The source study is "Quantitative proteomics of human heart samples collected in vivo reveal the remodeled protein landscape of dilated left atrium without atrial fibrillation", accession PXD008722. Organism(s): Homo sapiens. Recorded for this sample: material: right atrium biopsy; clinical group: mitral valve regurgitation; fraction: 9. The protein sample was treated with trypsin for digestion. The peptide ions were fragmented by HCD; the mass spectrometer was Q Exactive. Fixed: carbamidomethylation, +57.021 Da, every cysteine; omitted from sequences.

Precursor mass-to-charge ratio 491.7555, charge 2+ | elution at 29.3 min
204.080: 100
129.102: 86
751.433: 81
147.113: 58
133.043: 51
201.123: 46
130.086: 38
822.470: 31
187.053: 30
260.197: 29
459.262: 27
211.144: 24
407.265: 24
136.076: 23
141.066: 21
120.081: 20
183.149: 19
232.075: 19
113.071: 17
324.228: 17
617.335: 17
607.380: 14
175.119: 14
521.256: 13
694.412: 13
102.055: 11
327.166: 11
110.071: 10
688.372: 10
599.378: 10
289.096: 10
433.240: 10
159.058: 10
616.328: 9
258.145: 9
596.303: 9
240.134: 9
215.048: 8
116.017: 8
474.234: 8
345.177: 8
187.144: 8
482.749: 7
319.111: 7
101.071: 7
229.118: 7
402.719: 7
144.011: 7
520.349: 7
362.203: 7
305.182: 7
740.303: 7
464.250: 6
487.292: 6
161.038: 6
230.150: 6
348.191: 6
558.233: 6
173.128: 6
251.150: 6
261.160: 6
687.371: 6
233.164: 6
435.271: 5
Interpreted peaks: {"147.113": "y1 +K", "260.197": "y2 +L", "407.265": "y3 +F", "520.349": "y4 +L", "607.380": "y5 +S", "694.412": "y6 +S", "751.433": "y7 +G", "822.470": "y8 +A", "232.075": "b2 +CA", "289.096": "b3 +G", "129.102": "y1-H2O", "130.086": "y1-NH3", "558.233": "b6-H2O", "133.043": "a1", "204.080": "a2", "482.749": "prec-H2O 2+", "173.128": "int(SL-CO)", "201.123": "int(SL)", "233.164": "int(LF-CO)", "261.160": "int(LF)", "345.177": "int(GSSL)", "348.191": "int(SLF)", "120.081": "immonium F"}
Assignment: CAGSSLFLK [very strong]
PTMs: only the fixed ones | Error: +1.1 ppm | Order not shown by the fragments: none